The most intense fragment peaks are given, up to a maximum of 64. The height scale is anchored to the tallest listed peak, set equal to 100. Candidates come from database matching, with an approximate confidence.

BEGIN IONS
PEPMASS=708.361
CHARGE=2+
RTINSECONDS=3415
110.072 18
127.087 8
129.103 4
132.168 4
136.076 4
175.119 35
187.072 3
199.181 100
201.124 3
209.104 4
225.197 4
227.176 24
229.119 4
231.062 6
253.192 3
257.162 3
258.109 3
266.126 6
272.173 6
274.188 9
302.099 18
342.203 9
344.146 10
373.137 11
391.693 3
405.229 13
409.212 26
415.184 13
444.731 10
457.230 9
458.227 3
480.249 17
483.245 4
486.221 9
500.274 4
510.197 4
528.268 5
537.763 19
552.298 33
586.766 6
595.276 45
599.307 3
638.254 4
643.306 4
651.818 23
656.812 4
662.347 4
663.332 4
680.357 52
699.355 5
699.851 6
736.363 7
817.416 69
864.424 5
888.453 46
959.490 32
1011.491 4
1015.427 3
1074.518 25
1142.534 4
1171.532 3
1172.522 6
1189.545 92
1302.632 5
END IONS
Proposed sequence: LIDDAAHQFMVR 0.99
PTMs: none | Calculated monoisotopic mass: 1414.7027 Da | Backbone bonds with an ion: 11 of 11 | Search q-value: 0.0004 | Organism: Methanococcus maripaludis | Observed mass: 1414.707 Da | Order not shown by the fragments: none
Assignments: 110.072 immonium H; 175.119 y1; 187.072 internal DA; 199.181 a2; 201.124 internal ID-CO; 209.104 internal AH; 227.176 b2; 229.119 internal ID; 231.062 internal DD; 257.162 y2-NH3; 258.109 internal DAA; 266.126 internal HQ; 274.188 y2; 302.099 internal DDA; 342.203 b3; 344.146 internal IDD; 373.137 internal DDAA; 405.229 y3; 409.212 y6++; 415.184 internal IDDA; 444.731 y7++; 457.230 b4; 480.249 y8++; 500.274 a5; 528.268 b5; 537.763 y9++; 552.298 y4; 586.766 y10-NH3++; 595.276 y10++; 599.307 b6; 643.306 y11-NH3++; 651.818 y11++; 663.332 y5-NH3; 680.357 y5; 699.355 precursor-H2O++; 699.851 precursor-NH3++; 736.363 b7; 817.416 y6; 864.424 b8; 888.453 y7; 959.490 y8; 1011.491 b9; 1074.518 y9; 1142.534 b10; 1171.532 y10-H2O; 1172.522 y10-NH3; 1189.545 y10; 1302.632 y11

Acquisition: Sample origin: Methanococcus maripaludis. Sample conditions: strain: JJ (DSM 2067); genome: CP026606; material: cells; medium: McSe medium. Cleaved with trypsin. Fragmentation by HCD; spectra measured on Q Exactive.